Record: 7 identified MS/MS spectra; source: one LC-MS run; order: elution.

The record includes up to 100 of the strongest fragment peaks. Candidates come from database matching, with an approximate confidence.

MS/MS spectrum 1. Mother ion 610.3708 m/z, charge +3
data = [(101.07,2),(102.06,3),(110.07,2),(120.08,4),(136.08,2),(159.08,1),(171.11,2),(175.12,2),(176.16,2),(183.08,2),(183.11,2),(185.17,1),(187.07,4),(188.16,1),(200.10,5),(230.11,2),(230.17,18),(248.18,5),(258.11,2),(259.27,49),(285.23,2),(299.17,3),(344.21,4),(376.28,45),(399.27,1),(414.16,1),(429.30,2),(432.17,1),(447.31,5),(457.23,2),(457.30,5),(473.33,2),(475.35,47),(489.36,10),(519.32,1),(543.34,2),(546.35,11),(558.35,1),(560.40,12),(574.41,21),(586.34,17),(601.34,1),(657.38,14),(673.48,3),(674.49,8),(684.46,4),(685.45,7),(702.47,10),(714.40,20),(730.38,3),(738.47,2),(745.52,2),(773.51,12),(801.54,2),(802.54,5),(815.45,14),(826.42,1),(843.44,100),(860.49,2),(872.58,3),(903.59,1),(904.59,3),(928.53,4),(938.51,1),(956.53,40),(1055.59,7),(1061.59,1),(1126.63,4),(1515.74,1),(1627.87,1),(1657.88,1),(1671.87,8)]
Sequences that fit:
  (+229.16)-NLEAGEIVAQVVK(+229.16) at M+1 | near certain, 99%
Elemental formula: C76[13C]8H144N18[15N]2O24
Calculated mass: 1827.0871 Da
Explained intensity: 71%
Protein: Probable dual-specificity RNA methyltransferase RlmN (rlmN, O34617)
Residues: 143-155
Annotated peaks: 101.07 = Imm-Q | 102.06 = Imm-E | 159.08 = internal-GE-CO | 171.11 = internal-VA | 187.07 = internal-GE | 200.10 = internal-AQ | 230.17 = cleaved tag | 258.11 = internal-EAG | 299.17 = internal-VAQ | 344.21 = b1 | 376.28 = y1 | 429.30 = a2 | 457.30 = b2 | 475.35 = y2 | 558.35 = a3 | 574.41 = y3 | 586.34 = b3 | 657.38 = b4 | 684.46 = y4-H2O | 685.45 = y4-NH3 | 702.47 = y4 | 714.40 = b5 | 773.51 = y5 | 815.45 = a6 | 826.42 = b6-NH3 | 843.44 = b6 | 872.58 = y6 | 928.53 = a7 | 938.51 = b7-H2O | 956.53 = b7 | 1055.59 = b8 | 1126.63 = b9

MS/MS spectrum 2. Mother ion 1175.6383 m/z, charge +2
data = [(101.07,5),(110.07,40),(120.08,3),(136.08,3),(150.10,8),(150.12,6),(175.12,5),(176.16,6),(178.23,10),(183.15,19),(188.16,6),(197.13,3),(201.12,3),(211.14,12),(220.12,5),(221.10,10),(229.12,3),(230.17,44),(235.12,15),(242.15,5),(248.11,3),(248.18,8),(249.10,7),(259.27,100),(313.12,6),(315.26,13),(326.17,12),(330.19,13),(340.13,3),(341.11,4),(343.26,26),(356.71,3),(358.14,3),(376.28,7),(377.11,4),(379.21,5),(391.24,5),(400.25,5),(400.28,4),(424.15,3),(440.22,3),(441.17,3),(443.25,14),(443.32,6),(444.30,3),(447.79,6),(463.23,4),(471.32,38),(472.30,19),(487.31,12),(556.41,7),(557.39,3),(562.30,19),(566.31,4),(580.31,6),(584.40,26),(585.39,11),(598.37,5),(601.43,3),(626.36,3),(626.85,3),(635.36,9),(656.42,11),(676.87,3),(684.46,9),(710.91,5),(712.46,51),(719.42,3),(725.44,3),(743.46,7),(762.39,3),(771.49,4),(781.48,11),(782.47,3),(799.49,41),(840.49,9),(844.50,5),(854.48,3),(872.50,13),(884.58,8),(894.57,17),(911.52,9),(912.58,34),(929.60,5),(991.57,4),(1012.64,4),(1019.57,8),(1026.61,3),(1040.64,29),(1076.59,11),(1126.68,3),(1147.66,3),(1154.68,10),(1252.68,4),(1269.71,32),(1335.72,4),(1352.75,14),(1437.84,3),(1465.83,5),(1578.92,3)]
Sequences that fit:
  (+229.16)-LQLQSLQNN(+0.98)M(+15.99)ILQHPLDV | very likely, 90%
Elemental formula: C100[13C]4H173N26[15N]O32S
Calculated mass: 2349.2565 Da
Precursor error: +2.3 ppm
Explained intensity: 58%
Protein: Uncharacterized protein YtzC (ytzC, O32073)
Residues: 73-90
Annotated peaks: 101.07 = Imm-Q | 110.07 = Imm-H | 183.15 = internal-PL-CO | 201.12 = internal-SL | 211.14 = internal-PL | 229.12 = internal-LD | 230.17 = cleaved tag | 235.12 = internal-HP | 242.15 = internal-QL | 315.26 = a1 | 326.17 = internal-PLD | 343.26 = b1 | 358.14 = internal-QNN(+0.98) | 377.11 = internal-NN(+0.98)M(+15.99) | 379.21 = internal-LQH | 443.25 = y4 | 443.32 = a2 | 463.23 = internal-HPLD | 471.32 = b2 | 556.41 = a3 | 562.30 = y5-H2O | 580.31 = y5 | 584.40 = b3 | 684.46 = a4 | 712.46 = b4 | 771.49 = a5 | 781.48 = b5-H2O | 782.47 = b5-NH3 | 799.49 = b5 | 884.58 = a6 | 894.57 = b6-H2O | 912.58 = b6 | 1012.64 = a7 | 1040.64 = b7 | 1126.68 = a8 | 1154.68 = b8 | 1252.68 = b9-NH3 | 1269.71 = b9 | 1352.75 = b10-CH4SO | 1465.83 = b11-CH4SO | 1578.92 = b12-CH4SO

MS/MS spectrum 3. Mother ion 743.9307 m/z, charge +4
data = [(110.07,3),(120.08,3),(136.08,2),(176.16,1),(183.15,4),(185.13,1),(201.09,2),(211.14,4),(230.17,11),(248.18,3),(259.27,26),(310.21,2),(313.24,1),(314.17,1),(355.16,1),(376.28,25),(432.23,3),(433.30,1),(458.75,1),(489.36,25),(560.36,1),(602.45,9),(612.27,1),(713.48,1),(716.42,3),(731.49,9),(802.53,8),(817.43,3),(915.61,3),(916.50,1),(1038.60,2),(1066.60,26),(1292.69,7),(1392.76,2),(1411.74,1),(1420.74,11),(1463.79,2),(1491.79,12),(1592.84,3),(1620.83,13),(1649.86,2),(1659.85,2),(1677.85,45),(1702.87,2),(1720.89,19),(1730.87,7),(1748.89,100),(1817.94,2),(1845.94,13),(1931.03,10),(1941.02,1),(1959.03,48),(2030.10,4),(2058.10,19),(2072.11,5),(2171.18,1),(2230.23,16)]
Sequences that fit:
  (+229.16)-SN(+0.98)NYK(+229.16)PEQAEGAPLVIAEILK(+229.16) | very likely, 90%
  (+229.16)-SNN(+0.98)YK(+229.16)PEQAEGAPLVIAEILK(+229.16) | long shot, 5%
Positional isomers that this scan does not fully resolve.
Elemental formula: C126[13C]12H225N28[15N]3O40
Calculated mass: 2971.6839 Da
Precursor error: +3.3 ppm
Explained intensity: 86%
Protein: Uncharacterized protein YpgR (ypgR, P54169)
Residues: 28-48
Annotated peaks, assuming the first: 136.08 = Imm-Y | 183.15 = internal-PL-CO | 185.13 = internal-IA | 201.09 = internal-AE | 211.14 = internal-PL | 230.17 = cleaved tag | 310.21 = internal-PLV | 314.17 = internal-IAE | 355.16 = internal-PEQ | 376.28 = y1 | 432.23 = b2 | 489.36 = y2 | 602.45 = y3 | 612.27 = internal-PEQAEG | 713.48 = y4-H2O | 731.49 = y4 | 802.53 = y5 | 915.61 = y6 | 1038.60 = a5 | 1066.60 = b5 | 1292.69 = b7 | 1392.76 = a8 | 1420.74 = b8 | 1463.79 = a9 | 1491.79 = b9 | 1592.84 = a10 | 1620.83 = b10 | 1649.86 = a11 | 1659.85 = b11-H2O | 1677.85 = b11 | 1720.89 = a12 | 1730.87 = b12-H2O | 1748.89 = b12 | 1845.94 = b13 | 1931.03 = a14 | 1941.02 = b14-H2O | 1959.03 = b14 | 2030.10 = a15 | 2058.10 = b15 | 2171.18 = b16

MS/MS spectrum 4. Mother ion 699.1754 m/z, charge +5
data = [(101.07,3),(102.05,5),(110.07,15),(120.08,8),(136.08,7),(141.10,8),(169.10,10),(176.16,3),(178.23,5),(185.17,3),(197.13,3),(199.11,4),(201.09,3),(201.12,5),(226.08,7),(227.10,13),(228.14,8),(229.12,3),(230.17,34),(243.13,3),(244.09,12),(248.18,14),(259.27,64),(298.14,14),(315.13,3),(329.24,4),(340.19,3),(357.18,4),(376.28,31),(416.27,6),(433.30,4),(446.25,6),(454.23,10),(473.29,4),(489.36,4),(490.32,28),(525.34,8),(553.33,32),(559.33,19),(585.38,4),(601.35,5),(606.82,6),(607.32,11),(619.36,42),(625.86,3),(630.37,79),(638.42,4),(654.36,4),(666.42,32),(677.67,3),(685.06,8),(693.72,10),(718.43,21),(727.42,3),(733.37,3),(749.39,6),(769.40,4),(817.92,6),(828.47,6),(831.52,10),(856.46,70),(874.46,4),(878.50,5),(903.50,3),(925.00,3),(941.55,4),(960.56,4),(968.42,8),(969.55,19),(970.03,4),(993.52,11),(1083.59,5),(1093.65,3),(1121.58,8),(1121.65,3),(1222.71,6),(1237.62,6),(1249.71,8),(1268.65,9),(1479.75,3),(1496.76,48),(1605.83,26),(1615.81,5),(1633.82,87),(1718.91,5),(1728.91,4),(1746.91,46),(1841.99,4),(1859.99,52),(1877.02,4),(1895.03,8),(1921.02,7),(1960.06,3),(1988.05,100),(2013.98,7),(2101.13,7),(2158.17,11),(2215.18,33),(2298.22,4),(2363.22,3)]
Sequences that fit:
  (+229.16)-VSHLPDDQFLDHIIQLGGM(+15.99)PAELVENK(+229.16) at M+2 | near certain, 99%
Elemental formula: C150[13C]8H251N37[15N]2O47S
Calculated mass: 3488.8379 Da
Explained intensity: 62%
Protein: Surfactin synthase thioesterase subunit (srfAD, Q08788)
Residues: 124-150
Annotated peaks: 101.07 = Imm-Q | 102.05 = Imm-E | 110.07 = Imm-H | 120.08 = Imm-F | 141.10 = internal-PA-CO | 169.10 = internal-PA | 201.09 = internal-AE | 201.12 = internal-LD-CO | 228.14 = internal-LGG | 229.12 = internal-LD | 230.17 = cleaved tag | 243.13 = internal-EL | 244.09 = internal-DQ | 298.14 = internal-PAE | 329.24 = b1 | 376.28 = y1 | 416.27 = b2 | 473.29 = y2-NH3 | 490.32 = y2 | 525.34 = a3 | 553.33 = b3 | 601.35 = y3-H2O | 619.36 = y3 | 638.42 = a4 | 666.42 = b4 | 718.43 = y4 | 831.52 = y5 | 878.50 = b6 | 960.56 = y6 | 993.52 = b7 | 1121.58 = b8 | 1268.65 = b9 | 1496.76 = b11 | 1605.83 = a12 | 1615.81 = b12-H2O | 1633.82 = b12 | 1718.91 = a13 | 1728.91 = b13-H2O | 1746.91 = b13 | 1841.99 = b14-H2O | 1859.99 = b14 | 1960.06 = a15 | 1988.05 = b15 | 2101.13 = b16 | 2158.17 = b17 | 2215.18 = b18 | 2298.22 = b19-CH4SO

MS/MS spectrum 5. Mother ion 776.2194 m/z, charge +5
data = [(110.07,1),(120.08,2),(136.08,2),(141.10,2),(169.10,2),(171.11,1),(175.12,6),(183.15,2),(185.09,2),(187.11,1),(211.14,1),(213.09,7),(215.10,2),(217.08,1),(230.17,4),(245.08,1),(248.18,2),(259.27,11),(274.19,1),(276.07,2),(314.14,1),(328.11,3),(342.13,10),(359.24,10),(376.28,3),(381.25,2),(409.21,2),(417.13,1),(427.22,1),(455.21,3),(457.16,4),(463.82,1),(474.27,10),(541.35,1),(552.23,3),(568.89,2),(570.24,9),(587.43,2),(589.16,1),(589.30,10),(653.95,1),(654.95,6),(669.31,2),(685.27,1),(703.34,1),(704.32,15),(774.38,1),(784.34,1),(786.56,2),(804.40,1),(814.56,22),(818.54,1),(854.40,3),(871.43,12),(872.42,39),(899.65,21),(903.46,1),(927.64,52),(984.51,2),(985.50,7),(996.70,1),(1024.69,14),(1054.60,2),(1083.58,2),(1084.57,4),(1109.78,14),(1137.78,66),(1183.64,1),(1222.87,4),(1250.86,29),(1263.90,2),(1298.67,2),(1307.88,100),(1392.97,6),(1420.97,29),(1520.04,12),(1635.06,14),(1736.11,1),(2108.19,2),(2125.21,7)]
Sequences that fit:
  (+229.16)-K(+229.16)LNIPIIGIVDTNC(+57.02)DPDEIDVVIPAN(+0.98)DDAIR | very likely, 90%
Elemental formula: C164[13C]8H284N40[15N]2O56S
Calculated mass: 3876.0596 Da
Precursor error: +0.3 ppm
Explained intensity: 89%
Protein: Small ribosomal subunit protein uS2 (rpsB, P21464)
Residues: 178-208
Annotated peaks: 141.10 = internal-PA-CO | 169.10 = internal-PA | 171.11 = internal-IG | 175.12 = y1 | 183.15 = internal-IP-CO | 185.09 = internal-DP-CO | 187.11 = internal-VD-CO | 211.14 = internal-IP | 213.09 = internal-DP | 215.10 = internal-VD | 217.08 = internal-DT | 230.17 = cleaved tag | 245.08 = internal-DE | 276.07 = internal-C(+57.02)D | 328.11 = internal-DPD | 342.13 = internal-PDE | 359.24 = y3 | 381.25 = internal-PIIG | 417.13 = internal-AN(+0.98)DD | 455.21 = internal-PDEI | 457.16 = internal-DPDE | 474.27 = y4 | 570.24 = internal-PDEID | 587.43 = b1 | 589.30 = y5 | 669.31 = internal-PDEIDV | 704.32 = y6 | 786.56 = a3 | 814.56 = b3 | 854.40 = y8-H2O | 872.42 = y8 | 899.65 = a4 | 927.64 = b4 | 985.50 = y9 | 996.70 = a5 | 1024.69 = b5 | 1054.60 = b15-NH3 2+ | 1084.57 = y10 | 1109.78 = a6 | 1137.78 = b6 | 1183.64 = y11 | 1222.87 = a7 | 1250.86 = b7 | 1298.67 = y12 | 1307.88 = b8 | 1392.97 = a9 | 1420.97 = b9 | 1520.04 = b10 | 1635.06 = b11 | 1736.11 = b12 | 2108.19 = b15-NH3 | 2125.21 = b15

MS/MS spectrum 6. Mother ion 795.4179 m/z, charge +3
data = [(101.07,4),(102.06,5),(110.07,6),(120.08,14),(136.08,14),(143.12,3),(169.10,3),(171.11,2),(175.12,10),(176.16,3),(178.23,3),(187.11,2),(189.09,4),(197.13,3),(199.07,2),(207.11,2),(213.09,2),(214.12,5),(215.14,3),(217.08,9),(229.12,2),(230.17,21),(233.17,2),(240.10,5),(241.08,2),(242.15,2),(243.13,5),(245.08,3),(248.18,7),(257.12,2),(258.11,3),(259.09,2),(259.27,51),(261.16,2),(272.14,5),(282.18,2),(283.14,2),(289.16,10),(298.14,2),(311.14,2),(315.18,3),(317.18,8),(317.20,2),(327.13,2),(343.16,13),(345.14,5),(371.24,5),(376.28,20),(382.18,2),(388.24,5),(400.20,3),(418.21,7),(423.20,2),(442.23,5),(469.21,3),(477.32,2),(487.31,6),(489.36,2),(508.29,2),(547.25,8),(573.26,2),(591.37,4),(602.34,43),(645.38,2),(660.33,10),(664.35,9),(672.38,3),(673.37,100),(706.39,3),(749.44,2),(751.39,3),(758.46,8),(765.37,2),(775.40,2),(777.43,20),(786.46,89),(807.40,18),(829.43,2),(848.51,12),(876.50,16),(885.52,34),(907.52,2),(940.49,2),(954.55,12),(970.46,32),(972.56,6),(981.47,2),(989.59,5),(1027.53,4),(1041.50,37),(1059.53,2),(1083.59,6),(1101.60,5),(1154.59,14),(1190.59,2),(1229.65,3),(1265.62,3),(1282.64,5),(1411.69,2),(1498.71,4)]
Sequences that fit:
  (+229.16)-SAVDAIVSEQLAYFLEENR at M+1 | near certain, 99%
Elemental formula: C103[13C]4H168N25[15N]O35
Calculated mass: 2382.2270 Da
Explained intensity: 71%
Protein: DNA topoisomerase 4 subunit B (parE, Q59192)
Residues: 350-368
Annotated peaks: 101.07 = Imm-Q | 102.06 = Imm-E | 120.08 = Imm-F | 136.08 = Imm-Y | 143.12 = internal-AV-CO | 169.10 = internal-VS-H2O | 171.11 = internal-AV | 175.12 = y1 | 187.11 = internal-VS | 189.09 = internal-SE-CO | 199.07 = internal-SE-H2O | 215.14 = internal-LE-CO | 217.08 = internal-SE | 230.17 = cleaved tag | 233.17 = internal-FL-CO | 240.10 = internal-EQ-H2O | 241.08 = internal-EE-H2O | 242.15 = internal-QL | 243.13 = internal-LE | 258.11 = internal-EQ | 259.09 = internal-EE | 261.16 = internal-FL | 272.14 = y2-NH3 | 283.14 = internal-YF-CO | 289.16 = y2 | 311.14 = internal-YF | 317.20 = b1 | 327.13 = internal-SEQ-H2O | 345.14 = internal-SEQ | 382.18 = internal-AYF | 388.24 = b2 | 400.20 = y3-H2O | 418.21 = y3 | 442.23 = internal-EQLA | 487.31 = b3 | 547.25 = y4 | 602.34 = b4 | 645.38 = a5 | 660.33 = y5 | 673.37 = b5 | 758.46 = a6 | 786.46 = b6 | 807.40 = y6 | 885.52 = b7 | 954.55 = b8-H2O | 970.46 = y7 | 972.56 = b8 | 1041.50 = y8 | 1083.59 = b9-H2O | 1101.60 = b9 | 1154.59 = y9 | 1229.65 = b10 | 1265.62 = y10-NH3 | 1282.64 = y10 | 1411.69 = y11 | 1498.71 = y12

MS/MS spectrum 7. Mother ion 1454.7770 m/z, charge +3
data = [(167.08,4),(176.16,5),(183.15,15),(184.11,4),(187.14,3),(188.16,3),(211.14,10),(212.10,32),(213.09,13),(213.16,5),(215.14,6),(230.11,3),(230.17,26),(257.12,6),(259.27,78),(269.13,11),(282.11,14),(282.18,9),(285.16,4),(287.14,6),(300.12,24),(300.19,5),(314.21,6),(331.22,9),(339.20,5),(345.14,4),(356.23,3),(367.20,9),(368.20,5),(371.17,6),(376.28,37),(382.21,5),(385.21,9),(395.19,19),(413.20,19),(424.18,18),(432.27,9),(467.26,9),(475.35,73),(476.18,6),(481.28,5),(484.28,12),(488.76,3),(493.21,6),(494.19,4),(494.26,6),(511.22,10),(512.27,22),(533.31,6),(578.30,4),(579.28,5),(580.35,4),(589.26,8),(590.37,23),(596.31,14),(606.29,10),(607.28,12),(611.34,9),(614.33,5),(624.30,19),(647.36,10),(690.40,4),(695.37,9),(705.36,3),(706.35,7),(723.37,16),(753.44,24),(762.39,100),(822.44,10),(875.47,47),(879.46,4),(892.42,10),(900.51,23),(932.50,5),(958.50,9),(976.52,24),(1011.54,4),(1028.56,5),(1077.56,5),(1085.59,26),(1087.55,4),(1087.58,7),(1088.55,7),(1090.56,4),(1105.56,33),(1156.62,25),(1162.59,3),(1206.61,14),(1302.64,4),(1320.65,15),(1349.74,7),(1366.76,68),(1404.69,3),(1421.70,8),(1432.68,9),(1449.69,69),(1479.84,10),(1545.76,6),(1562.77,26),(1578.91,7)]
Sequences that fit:
  (+229.16)-TTTNDITETNEIPNPDSLVVGQTIVIPIAGQFYDVK(+229.16) at M+1 | very likely, 85%
  (+229.16)-TTTNDITETNEIPN(+0.98)PDSLVVGQTIVIPIAGQFYDVK(+229.16) | long shot, 10%
A deamidated peptide is hard to tell from a heavier isotope of the unmodified one.
Elemental formula: C189[13C]8H316N44[15N]2O64
Calculated mass: 4360.3096 Da
Explained intensity: 76%
Annotated peaks, assuming the first: 183.15 = internal-IP-CO | 184.11 = internal-PN-CO | 187.14 = internal-IT-CO | 211.14 = internal-IP | 212.10 = internal-PN | 213.09 = internal-PD | 213.16 = internal-LV | 215.14 = internal-IT | 230.11 = internal-QT | 230.17 = cleaved tag | 257.12 = internal-AGQ | 269.13 = internal-GQT-H2O | 282.11 = internal-PDS-H2O | 282.18 = internal-PIA | 285.16 = internal-VGQ | 287.14 = internal-GQT | 300.12 = internal-PDS | 300.19 = internal-SLV | 314.21 = internal-TIV | 331.22 = b1 | 339.20 = internal-PIAG | 345.14 = internal-ETN | 376.28 = y1 | 413.20 = internal-PDSL | 424.18 = internal-PNPD | 432.27 = b2 | 467.26 = internal-PIAGQ | 475.35 = y2 | 511.22 = internal-PNPDS | 512.27 = internal-PDSLV | 533.31 = b3 | 590.37 = y3 | 611.34 = internal-PDSLVV | 614.33 = internal-PIAGQF | 624.30 = internal-PNPDSL | 647.36 = b4 | 753.44 = y4 | 762.39 = b5 | 875.47 = b6 | 900.51 = y5 | 958.50 = b7-H2O | 976.52 = b7 | 1011.54 = y6-NH3 | 1028.56 = y6 | 1077.56 = a8 | 1085.59 = y7 | 1087.55 = b8-H2O | 1088.55 = b8-H2O isotope | 1105.56 = b8 | 1156.62 = y8 | 1206.61 = b9 | 1302.64 = b10-H2O | 1320.65 = b10 | 1349.74 = y10-NH3 | 1366.76 = y10 | 1421.70 = a11 | 1432.68 = b11-NH3 | 1449.69 = b11 | 1479.84 = y11 | 1545.76 = b12-NH3 | 1562.77 = b12 | 1578.91 = y12

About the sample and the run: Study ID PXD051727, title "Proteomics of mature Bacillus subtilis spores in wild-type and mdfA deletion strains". The sample material stems from Bacillus subtilis PY79. Sample conditions: strain: PY79; material: mature spores; extract: high pH reversed-phase peptide fraction; fraction: 4. Digestion enzyme: trypsin. The spectra were recorded on Orbitrap Fusion.